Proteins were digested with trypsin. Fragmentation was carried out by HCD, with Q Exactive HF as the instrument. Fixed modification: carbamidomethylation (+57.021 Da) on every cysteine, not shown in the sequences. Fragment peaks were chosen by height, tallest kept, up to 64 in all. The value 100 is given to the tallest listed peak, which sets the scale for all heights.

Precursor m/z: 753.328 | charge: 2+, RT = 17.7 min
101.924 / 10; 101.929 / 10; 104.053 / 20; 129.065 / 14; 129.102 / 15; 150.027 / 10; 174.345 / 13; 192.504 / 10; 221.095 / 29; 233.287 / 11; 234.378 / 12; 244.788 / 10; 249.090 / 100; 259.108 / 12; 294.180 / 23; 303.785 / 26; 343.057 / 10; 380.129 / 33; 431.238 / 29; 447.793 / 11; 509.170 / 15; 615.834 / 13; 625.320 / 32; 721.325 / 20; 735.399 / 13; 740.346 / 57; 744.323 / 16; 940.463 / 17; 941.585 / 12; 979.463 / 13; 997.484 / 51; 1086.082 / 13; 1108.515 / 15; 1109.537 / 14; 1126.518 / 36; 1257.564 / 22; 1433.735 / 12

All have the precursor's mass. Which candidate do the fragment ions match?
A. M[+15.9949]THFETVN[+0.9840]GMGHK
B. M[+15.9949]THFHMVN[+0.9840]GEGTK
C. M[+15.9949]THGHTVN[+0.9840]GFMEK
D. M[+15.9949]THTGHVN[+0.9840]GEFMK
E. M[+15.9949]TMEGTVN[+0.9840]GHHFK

Option E, M[+15.9949]TMEGTVN[+0.9840]GHHFK. Matched b and y ions stand at 2 for A, 2 for B, 2 for C, 2 for D and 11 for E.

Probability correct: 0.99
Peaks accounted for: {"b2": 249.09, "y6": 740.35, "y9": 997.48, "y10": 1126.52, "b3": 380.13, "y5": 625.32, "a2": 221.10, "y3": 431.24, "y2": 294.18, "y11": 1257.56, "p-CH4SO^2+": 721.33, "Imm-M": 104.05, "y8": 940.46, "p-H2O^2+": 744.32, "b4": 509.17, "y10-H2O": 1108.52, "y1-H2O": 129.10, "y9-H2O": 979.46}